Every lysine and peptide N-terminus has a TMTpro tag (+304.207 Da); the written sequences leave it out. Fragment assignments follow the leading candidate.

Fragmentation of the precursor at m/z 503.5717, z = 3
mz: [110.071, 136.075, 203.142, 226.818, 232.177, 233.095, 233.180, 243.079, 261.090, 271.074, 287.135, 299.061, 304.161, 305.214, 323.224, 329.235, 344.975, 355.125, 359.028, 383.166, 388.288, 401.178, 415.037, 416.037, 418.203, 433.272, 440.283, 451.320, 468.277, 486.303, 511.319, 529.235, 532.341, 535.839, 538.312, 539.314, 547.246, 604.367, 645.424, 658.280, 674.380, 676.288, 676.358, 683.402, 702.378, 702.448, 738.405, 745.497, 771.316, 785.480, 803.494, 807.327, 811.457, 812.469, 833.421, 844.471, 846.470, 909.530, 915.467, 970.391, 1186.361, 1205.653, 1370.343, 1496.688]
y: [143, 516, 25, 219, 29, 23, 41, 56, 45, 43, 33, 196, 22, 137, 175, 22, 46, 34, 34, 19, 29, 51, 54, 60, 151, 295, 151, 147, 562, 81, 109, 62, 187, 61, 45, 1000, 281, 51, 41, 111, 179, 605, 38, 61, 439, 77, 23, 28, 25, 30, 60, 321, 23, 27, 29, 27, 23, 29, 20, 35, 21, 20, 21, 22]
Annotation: 304.161 y2 +ER, 418.203 y3 +N, 547.246 y4 +E, 676.288 y5 +E, 807.327 y6 +M, 970.391 y7 +Y, 468.277 b1 +Y, 539.314 b2 +A, 702.378 b3 +Y, 833.421 b4 +M, 287.135 y2-NH3, 401.178 y3-NH3, 529.235 y4-H2O, 658.280 y5-H2O, 440.283 a1, 511.319 a2, 674.380 a3, 233.095 internal ME-CO, 243.079 internal ME-H2O, 261.090 internal ME, 136.075 imm. Y, 305.214 intact tag
Proposed peptides:
1. YAYMEENER (99%)
PTMs: only the fixed ones; Chemical formula: C59[13C]7H98N14[15N]2O22S; Error: -0.3 ppm; Share of listed intensity explained: 65%; From protein: DNA-directed RNA polymerase subunit beta' (rpoC, Q6MJ10); Protein positions: 1263-1271; Neutral mass: 1507.693 Da

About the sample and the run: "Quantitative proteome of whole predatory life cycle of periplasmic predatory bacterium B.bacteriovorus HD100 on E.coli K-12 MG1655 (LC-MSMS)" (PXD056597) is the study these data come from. Sample origin: Bdellovibrio bacteriovorus HD100. Experimental condition: strain: HD100 and K-12 MG1655; material: cell pellet; genotype: wild type; medium: Ca/HEPES buffer. Proteins were subjected to digestion with trypsin. The experiment used Orbitrap Fusion Lumos as its mass spectrometer.